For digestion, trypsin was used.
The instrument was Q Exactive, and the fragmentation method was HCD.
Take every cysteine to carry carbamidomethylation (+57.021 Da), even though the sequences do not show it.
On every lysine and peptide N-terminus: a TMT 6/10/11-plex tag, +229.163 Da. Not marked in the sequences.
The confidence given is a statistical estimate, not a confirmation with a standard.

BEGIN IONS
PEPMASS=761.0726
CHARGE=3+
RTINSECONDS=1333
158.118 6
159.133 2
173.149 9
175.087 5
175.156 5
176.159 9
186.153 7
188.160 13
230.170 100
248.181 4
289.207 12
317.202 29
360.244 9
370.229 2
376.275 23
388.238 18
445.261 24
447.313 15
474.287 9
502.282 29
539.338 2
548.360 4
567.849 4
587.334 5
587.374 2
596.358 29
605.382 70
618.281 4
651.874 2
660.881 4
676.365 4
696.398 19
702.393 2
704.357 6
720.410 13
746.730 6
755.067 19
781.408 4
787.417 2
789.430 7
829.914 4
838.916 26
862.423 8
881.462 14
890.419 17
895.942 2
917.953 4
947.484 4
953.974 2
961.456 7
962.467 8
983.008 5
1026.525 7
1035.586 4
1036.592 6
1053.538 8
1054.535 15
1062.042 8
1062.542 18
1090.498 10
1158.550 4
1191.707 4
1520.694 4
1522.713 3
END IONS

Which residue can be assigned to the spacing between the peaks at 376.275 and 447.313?
Gap of 71.038 observed, consistent with residue mass 71.037 for alanine (A).

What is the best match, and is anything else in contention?
SAGGW[Oxidation]GEAEGGKDGTAK - 0.90

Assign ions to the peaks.
230.170 = cleaved tag; 289.207 = a1; 317.202 = b1; 360.244 = a2; 370.229 = b2-H2O; 376.275 = y1; 388.238 = b2; 445.261 = b3; 447.313 = y2; 474.287 = a4; 502.282 = b4; 539.338 = y6^2+; 548.360 = y3; 567.849 = y7^2+; 587.334 = internal-GGKD; 587.374 = y4-H2O; 596.358 = y8^2+; 605.382 = y4; 651.874 = y9-H2O^2+; 660.881 = y9^2+; 676.365 = a5; 696.398 = y10^2+; 702.393 = y5-H2O; 704.357 = b5; 720.410 = y5; 755.067 = p-H2O^3+; 781.408 = b12^2+; 789.430 = y12^2+; 829.914 = b13-H2O^2+; 838.916 = b13^2+; 862.423 = a7; 881.462 = y13-H2O^2+; 890.419 = b7; 917.953 = b15^2+; 947.484 = y15^2+; 961.456 = b8; 983.008 = y16^2+; 1090.498 = b9; 1191.707 = y8